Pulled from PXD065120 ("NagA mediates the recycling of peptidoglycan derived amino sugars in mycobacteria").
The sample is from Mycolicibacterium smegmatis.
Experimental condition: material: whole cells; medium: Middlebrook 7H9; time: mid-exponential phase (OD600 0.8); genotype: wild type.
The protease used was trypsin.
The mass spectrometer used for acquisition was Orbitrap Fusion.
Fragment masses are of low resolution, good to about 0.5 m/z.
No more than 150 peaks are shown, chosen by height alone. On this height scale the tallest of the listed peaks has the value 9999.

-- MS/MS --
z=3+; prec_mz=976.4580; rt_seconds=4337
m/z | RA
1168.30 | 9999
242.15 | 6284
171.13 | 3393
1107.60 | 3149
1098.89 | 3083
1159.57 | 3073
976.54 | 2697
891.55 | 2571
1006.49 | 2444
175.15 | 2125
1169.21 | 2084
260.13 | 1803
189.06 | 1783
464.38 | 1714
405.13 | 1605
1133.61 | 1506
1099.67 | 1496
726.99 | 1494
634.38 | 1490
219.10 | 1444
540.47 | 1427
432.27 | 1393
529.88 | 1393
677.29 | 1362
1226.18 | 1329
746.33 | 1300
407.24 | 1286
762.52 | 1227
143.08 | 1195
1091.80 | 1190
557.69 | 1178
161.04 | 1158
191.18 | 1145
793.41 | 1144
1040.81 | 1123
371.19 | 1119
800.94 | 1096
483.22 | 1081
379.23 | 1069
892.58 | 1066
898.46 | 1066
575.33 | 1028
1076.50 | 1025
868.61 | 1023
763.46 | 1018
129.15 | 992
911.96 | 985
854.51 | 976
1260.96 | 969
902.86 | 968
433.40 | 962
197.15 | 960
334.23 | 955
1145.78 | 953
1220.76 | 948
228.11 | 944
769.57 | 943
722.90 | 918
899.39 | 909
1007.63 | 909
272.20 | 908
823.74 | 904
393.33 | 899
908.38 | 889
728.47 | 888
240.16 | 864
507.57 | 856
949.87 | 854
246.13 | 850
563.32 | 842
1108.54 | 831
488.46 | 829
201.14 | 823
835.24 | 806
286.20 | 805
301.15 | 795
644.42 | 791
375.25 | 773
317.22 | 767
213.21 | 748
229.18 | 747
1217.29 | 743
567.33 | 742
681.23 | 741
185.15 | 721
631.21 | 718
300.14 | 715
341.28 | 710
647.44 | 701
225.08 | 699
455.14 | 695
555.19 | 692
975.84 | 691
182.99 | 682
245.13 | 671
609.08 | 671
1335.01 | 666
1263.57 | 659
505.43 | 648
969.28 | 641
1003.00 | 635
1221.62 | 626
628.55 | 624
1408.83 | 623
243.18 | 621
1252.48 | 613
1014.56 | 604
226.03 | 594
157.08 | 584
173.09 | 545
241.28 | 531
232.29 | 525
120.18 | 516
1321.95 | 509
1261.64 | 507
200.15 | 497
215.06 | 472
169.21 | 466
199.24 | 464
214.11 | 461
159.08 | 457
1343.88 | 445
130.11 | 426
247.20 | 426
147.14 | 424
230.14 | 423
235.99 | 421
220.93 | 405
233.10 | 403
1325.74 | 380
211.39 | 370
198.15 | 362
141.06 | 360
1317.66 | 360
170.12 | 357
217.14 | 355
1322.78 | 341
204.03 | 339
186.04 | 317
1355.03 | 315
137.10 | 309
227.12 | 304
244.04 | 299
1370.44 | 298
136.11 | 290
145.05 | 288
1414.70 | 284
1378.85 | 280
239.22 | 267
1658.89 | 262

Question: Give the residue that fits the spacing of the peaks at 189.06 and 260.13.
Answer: It works out to 71.07, which fits alanine (A) (residue mass 71.04).

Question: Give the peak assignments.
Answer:
175.15 → y1 +R
246.13 → y2 +A
317.22 → y3 +A
159.08 → y3²⁺
464.38 → y4 +F
563.32 → y5 +V
634.38 → y6 +A
762.52 → y7 +Q
891.55 → y8 +E
1006.49 → y9 +D
1107.60 → y10 +T
1220.76 → y11 +L
1408.83 → y13 +ST
1658.89 → y15 +SY
898.46 → y16²⁺ +H
1040.81 → y18²⁺ +HF
1168.30 → y21²⁺ +PAS
189.06 → b2 +ST
260.13 → b3 +A
407.24 → b4 +F
507.57 → b14³⁺
854.51 → b16²⁺ +ST
157.08 → y1-H2O
300.14 → y3-NH3
171.13 → b2-H2O
242.15 → b3-H2O
575.33 → b6-H2O
161.04 → a2
379.23 → a4
120.18 → Imm-F
136.11 → Imm-Y
892.58 → y8 iso1
1007.63 → y9 iso1
1108.54 → y10 iso1
1221.62 → y11 iso1

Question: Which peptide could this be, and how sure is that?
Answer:
1. STAFADPASHFHSYSTLTDEQAVFAAR	0.99

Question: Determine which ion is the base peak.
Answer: The signal at m/z 1168.30 is annotated y21²⁺: the last 21 residues (PASHFHSYSTLTDEQAVFAAR), charge 2+.